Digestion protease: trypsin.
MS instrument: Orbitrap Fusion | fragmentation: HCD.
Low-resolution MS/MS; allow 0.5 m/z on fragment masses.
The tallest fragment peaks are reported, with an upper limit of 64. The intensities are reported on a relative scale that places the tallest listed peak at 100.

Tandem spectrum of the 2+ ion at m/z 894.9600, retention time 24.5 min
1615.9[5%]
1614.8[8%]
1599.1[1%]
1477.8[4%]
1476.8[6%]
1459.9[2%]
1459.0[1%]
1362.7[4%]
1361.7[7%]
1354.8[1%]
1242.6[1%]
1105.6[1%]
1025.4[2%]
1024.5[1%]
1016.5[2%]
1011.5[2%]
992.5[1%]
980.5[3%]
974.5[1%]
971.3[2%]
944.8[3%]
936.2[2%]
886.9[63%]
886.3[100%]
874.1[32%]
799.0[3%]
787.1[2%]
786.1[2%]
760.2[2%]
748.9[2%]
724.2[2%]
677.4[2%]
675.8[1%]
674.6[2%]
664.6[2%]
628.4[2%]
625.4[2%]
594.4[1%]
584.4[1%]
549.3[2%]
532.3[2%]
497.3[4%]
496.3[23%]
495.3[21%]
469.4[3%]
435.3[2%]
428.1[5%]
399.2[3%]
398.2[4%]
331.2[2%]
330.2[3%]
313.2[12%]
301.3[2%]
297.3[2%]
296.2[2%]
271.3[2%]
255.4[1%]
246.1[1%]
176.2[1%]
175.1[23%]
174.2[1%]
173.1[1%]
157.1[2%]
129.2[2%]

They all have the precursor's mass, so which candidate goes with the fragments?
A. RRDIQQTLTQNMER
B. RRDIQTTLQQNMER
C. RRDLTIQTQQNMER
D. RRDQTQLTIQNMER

Which one? A, RRDIQQTLTQNMER. Count the b and y ions that match: 13 for A, 10 for B, 10 for C and 10 for D.

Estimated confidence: 99%
Peak labels:
precursor-18(2+) 886.3
y1 175.1
b2 313.2
y11 1361.7
y12 1476.8
b3 428.1
y11 iso1 1362.7
y12 iso1 1477.8
y5 677.4
b2-17 296.2
b11 1354.8